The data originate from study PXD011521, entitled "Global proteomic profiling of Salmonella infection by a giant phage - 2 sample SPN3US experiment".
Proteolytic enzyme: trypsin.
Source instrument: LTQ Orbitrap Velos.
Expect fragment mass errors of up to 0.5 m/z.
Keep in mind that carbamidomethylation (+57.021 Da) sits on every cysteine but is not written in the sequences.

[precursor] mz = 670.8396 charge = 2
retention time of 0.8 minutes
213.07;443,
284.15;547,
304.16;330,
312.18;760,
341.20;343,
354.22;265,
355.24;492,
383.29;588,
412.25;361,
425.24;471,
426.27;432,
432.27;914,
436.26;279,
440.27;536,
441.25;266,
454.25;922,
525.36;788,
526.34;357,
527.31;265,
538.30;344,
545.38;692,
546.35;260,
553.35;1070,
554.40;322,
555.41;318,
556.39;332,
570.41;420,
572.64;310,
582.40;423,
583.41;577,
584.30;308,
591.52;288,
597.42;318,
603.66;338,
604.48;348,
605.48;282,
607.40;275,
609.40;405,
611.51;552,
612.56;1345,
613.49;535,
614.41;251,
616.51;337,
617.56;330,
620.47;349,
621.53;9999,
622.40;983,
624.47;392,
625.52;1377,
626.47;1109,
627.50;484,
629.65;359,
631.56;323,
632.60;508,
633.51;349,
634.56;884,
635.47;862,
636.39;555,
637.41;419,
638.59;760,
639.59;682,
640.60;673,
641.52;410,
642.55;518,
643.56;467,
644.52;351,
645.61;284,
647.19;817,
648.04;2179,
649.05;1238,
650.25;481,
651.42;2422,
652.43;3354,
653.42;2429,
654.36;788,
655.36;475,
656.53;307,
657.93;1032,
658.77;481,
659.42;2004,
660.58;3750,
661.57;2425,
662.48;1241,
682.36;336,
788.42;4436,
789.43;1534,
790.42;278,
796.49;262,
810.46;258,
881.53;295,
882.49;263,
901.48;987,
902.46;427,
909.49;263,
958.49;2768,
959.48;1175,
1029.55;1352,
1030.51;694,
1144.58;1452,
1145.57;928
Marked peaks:
y11 2+	621.53
y6	788.42
y8	958.49
y5	659.42
y6 isotope	789.43
y10	1144.58
y9	1029.55
y11-H2O 2+	612.56
y8 isotope	959.48
b6	553.35
y7	901.48
y10 isotope	1145.57
y3	432.27
a6	525.36
b3	312.18
y9 isotope	1030.51
y4	545.38
b4	383.29
a3	284.15
b5	440.27
a4	355.24
y7 isotope	902.46
a5	412.25
b7	682.36
y2	304.16
b6 isotope	554.40
a9	881.53
b9	909.49
b8	796.49
y4 isotope	546.35
Possible identities:
  VPDAGIENLQER (high)
PTMs: none | Molecular formula: C56H93N17O21 | Theoretical neutral mass: 1339.6732 Da | Matched intensity: 44% | Measured neutral mass: 1339.665 Da | Order not fixed by the main ion series: E11-R12